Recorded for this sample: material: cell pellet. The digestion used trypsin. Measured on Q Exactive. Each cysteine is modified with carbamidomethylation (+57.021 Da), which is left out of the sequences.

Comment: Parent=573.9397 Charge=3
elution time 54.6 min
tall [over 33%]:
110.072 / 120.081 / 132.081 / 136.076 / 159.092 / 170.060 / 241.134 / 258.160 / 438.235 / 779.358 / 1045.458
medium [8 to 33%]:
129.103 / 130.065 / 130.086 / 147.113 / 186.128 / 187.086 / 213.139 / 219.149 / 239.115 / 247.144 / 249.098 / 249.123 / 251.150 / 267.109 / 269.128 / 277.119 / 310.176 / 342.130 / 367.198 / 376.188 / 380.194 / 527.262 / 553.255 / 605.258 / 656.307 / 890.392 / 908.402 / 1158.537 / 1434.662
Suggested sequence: WVFEIHEPEDAGYK (confidence 99%)
Elemental formula: C81H110N18O24 | Error: +1.9 ppm | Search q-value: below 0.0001 | Neutral mass: 1718.797 Da | Residues the ladder does not order: W1-V2, F3-E4, P8-D10
Assigned peaks: 110.072 = imm(H), 120.081 = imm(F), 129.103 = y1-H2O, 130.086 = y1-NH3, 136.076 = imm(Y), 147.113 = y1, 159.092 = imm(W), 219.149 = internal VF-CO, 239.115 = internal HE-CO, 247.144 = internal VF, 249.098 = internal HE-H2O, 249.123 = internal FE-CO, 251.150 = internal IH, 258.160 = a2, 267.109 = internal HE, 277.119 = internal FE, 310.176 = y2, 342.130 = internal PED, 367.198 = y3, 376.188 = internal VFE, 380.194 = internal EIH, 438.235 = y4, 527.262 = internal FEIH, 779.358 = y7, 890.392 = y8-H2O, 908.402 = y8, 1045.458 = y9, 1158.537 = y10, 1434.662 = y12